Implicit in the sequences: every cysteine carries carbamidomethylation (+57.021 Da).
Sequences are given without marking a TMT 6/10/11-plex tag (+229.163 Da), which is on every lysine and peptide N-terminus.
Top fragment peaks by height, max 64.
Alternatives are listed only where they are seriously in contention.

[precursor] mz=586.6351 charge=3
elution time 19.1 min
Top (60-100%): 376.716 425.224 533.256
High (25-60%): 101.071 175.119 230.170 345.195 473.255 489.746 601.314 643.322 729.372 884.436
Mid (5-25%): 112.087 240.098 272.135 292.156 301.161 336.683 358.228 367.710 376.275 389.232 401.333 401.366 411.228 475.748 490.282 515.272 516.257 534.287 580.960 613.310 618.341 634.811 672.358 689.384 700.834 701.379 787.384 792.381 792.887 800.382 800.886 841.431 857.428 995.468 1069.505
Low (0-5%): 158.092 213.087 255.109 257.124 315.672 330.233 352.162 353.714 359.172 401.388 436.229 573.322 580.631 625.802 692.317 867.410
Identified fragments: y1 at 175.119, y3 at 436.229, y5 at 689.384, y5(2+) at 345.195, y10(2+) at 643.322, y11(2+) at 700.834, b1 at 358.228, b2 at 473.255, b3 at 601.314, b4 at 729.372, b5 at 857.428, b7 at 1069.505, b8(2+) at 613.310, y1-NH3 at 158.092, y2-NH3 at 272.135, y4-H2O at 515.272, y4-NH3 at 516.257, y5-NH3 at 672.358, y5-NH3(2+) at 336.683, y6-NH3 at 787.384, y7-NH3 at 884.436, y10-NH3(2+) at 634.811, y11-NH3(2+) at 692.317, a1 at 330.233, a3 at 573.322, a4 at 701.379, precursor-H2O(3+) at 580.631, precursor-NH3(3+) at 580.960, int. PD at 213.087, int. QQ at 257.124, int. PFN at 359.172, imm Q at 101.071, imm R-NH3 at 112.087, intact tag at 230.170
Interpretation: QDQQQPDRPFNR, probability 99%
PTMs: only the fixed ones | Elemental formula: C71[13C]4H117N24[15N]O24 | Precursor mass error: +1.5 ppm | Backbone bonds with an ion: 9 of 11 | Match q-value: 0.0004 | Organism: Rattus norvegicus | Neutral mass: 1756.883 Da | Residues the ladder does not order: P6-D7, F10-N11

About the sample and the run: Species of origin: Rattus norvegicus. The sample was digested using trypsin. Fragmentation by HCD; spectra measured on Q Exactive.